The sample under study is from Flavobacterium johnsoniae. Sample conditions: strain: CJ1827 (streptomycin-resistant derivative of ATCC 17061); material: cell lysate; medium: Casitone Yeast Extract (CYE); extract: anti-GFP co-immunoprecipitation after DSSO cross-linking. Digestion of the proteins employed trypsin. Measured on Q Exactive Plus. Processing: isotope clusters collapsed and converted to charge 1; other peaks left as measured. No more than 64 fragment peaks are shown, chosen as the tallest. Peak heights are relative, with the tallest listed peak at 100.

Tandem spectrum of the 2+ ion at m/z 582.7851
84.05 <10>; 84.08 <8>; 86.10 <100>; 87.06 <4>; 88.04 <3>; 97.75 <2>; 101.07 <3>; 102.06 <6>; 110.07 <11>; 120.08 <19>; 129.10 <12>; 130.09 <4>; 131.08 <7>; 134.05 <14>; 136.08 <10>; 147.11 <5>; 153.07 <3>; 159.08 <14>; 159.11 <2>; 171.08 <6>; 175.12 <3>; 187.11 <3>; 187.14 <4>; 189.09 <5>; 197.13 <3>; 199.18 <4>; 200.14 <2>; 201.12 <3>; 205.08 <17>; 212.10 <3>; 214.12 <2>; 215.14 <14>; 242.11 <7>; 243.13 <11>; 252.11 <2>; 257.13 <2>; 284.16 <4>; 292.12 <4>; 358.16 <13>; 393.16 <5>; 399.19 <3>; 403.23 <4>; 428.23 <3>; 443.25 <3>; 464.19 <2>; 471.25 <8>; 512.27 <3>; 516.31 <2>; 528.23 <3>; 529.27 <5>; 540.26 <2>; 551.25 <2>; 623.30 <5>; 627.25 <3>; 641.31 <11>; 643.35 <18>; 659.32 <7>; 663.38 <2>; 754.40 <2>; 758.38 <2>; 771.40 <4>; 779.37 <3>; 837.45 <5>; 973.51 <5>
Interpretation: LEDLSTITSAD
Certainty: 99%
PTMs: none | Molecular formula: C48H81N11O22 | Precursor mass error: -0.1 ppm | Matched intensity: 56% | Bonds covered: 8 of 10 | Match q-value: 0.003 | Protein: Subtilase family protein (SAMN05444388_101751, A0A1M5H8U8) | Location: 201-211 | Taxon: Flavobacterium johnsoniae | Neutral mass: 1163.556 Da | Termini: one end was not made by the enzyme
Explained peaks:
134.05 y1
205.08 y2
292.12 y3
393.16 y4
243.13 b2
358.16 b3
471.25 b4
659.32 b6
540.26 b5-H2O
641.31 b6-H2O
754.40 b7-H2O
215.14 a2
131.08 SA-CO internal
159.08 SA internal
171.08 ST-H2O internal
189.09 ST internal
201.12 LS internal
84.05 immonium E-H2O
86.10 immonium L/I
88.04 immonium D
102.06 immonium E